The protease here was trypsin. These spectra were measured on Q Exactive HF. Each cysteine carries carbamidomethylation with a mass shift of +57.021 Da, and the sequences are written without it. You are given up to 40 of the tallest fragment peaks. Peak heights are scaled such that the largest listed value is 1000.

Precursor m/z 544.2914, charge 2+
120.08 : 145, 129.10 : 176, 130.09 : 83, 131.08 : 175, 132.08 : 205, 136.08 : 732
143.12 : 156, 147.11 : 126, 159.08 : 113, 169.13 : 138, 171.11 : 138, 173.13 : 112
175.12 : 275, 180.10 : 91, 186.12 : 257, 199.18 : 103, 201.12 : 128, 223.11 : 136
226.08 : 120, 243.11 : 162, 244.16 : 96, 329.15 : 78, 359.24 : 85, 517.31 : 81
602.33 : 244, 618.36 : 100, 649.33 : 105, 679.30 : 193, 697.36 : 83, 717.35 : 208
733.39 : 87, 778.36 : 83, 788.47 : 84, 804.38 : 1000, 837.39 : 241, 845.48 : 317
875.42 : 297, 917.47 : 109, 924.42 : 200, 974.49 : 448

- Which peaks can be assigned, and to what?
  175.12 → y1 +R
359.24 → y3 +IA
602.33 → y5 +NE
717.35 → y6 +D
804.38 → y7 +S
917.47 → y8 +I
974.49 → y9 +G
171.11 → b2 +LG
143.12 → a2

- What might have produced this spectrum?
  LGISDNEIAR
Estimated confidence: 99%
Close rivals: -

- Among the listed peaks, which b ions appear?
  b2.